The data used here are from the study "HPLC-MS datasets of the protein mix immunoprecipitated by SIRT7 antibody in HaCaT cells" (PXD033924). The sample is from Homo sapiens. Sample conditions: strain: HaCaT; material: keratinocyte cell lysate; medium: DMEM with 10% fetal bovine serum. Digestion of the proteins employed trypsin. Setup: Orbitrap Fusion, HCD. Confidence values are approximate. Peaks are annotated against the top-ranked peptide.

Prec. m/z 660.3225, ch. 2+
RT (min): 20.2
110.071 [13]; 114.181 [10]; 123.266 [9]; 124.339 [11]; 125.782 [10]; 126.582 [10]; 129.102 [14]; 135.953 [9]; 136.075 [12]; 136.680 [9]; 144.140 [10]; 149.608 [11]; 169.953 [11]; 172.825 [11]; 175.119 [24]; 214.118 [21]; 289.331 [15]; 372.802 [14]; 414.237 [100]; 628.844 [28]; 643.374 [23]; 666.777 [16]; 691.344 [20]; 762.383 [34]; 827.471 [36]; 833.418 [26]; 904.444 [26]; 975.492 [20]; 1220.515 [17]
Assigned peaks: 175.119 = y1, 691.344 = y6, 762.383 = y7, 833.418 = y8, 904.444 = y9, 975.492 = y10, 214.118 = b3
Suggested sequence: AAAMAAAAAETSQR
Confidence: secure, 99%
Theoretical neutral mass: 1318.6299 Da
Explained intensity: 30%
Protein match: NEDD4 family-interacting protein 2 (NDFIP2, Q9NV92)